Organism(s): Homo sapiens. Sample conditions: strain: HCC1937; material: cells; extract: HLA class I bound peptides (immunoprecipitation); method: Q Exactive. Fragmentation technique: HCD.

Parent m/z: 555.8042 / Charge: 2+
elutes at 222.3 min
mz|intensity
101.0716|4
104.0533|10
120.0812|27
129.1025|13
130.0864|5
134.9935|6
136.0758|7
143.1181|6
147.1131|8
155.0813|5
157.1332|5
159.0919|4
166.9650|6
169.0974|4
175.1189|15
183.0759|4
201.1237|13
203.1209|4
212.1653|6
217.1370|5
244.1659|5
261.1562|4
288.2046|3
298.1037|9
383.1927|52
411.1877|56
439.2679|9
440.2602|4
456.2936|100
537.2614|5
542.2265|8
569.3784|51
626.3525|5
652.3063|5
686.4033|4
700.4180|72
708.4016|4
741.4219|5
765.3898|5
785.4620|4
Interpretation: (-17.03)-QADIMLPALR (prob. 99%)
PTMs: cyclisation to pyroglutamate on the N-terminus
Calculated monoisotopic mass: 1109.5903 Da
Backbone bonds with an ion: 7 of 9
Protein match: Epiplakin (EPPK1, P58107)
Location: 875-884
Taxon: Homo sapiens
Observed mass: 1109.594 Da
Order not fixed by the main ion series: Q1-A2, P7-A8
Fragment assignments: immonium Q (101.0716); immonium M (104.0533); a2 (155.0813); internal-PA (169.0974); y1 (175.1189); b2 (183.0759); y2 (288.2046); b3 (298.1037); a4 (383.1927); b4 (411.1877); y4-NH3 (439.2679); y4 (456.2936); b5 (542.2265); y5 (569.3784); y6 (700.4180)